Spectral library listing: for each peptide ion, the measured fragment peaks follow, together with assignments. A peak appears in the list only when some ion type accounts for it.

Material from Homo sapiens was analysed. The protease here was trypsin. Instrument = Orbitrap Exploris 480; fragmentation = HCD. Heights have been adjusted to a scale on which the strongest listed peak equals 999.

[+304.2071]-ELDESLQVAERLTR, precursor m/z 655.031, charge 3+
175.119 701 y1
273.179 174 y4^2
305.214 170 tag ion
389.250 132 y3
434.256 199 b1
545.351 111 y4
586.840 268 y10^2
651.361 999 y11^2
657.368 115 y5-NH3
662.367 387 b3
728.404 490 y6-NH3
745.428 119 y6
765.417 392 y13^2
791.412 468 b4
827.472 408 y7-NH3
860.431 263 b5-H2O
878.441 490 b5
955.530 341 y8-NH3
991.522 156 b6
1155.646 155 y10-NH3
1399.717 144 y12-NH3
Estimated probability: 99%

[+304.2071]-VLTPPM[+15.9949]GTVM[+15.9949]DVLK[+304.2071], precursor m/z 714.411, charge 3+
263.069 106 int M[+15.9949]D
305.214 143 tag ion
342.148 61 int PPM[+15.9949]
362.138 111 int VM[+15.9949]D
376.287 84 a1
399.169 55 int PPM[+15.9949]G
404.282 218 b1
451.319 578 y1
500.216 45 int PPM[+15.9949]GT
517.366 302 b2
564.403 597 y2
590.420 42 a3
600.403 210 b3-H2O
618.414 999 b3
663.472 152 y3
778.498 208 y4
861.535 194 y5-CH4SO
925.533 86 y5
959.553 50 b6
Estimated probability: 99%

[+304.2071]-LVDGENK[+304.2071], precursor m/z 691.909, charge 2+
305.214 836 tag ion
390.304 361 a1
418.298 868 b1
451.319 782 y1
517.366 360 b2
565.362 398 y2
632.392 813 b3
689.414 119 b4
751.425 999 y4
790.462 166 a5
818.456 354 b5
866.452 504 y5
932.499 210 b6
965.521 562 y6
Estimated probability: 99%

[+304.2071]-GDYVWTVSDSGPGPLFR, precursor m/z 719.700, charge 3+
120.080 572 immonium F
136.075 235 immonium Y
159.091 893 immonium W
173.128 108 int TV-CO
175.118 187 y1
201.123 88 int TV
305.214 264 tag ion
477.261 324 b2
589.344 81 y5
612.329 81 a3
640.324 650 b3
686.397 342 y6
711.398 165 a4
739.393 999 b4
743.418 287 y7
830.450 434 y8
925.471 133 b5
945.476 178 y9
1008.509 226 b6-H2O
1032.508 566 y10
1131.575 134 y11
1232.623 121 y12
Estimated probability: 99%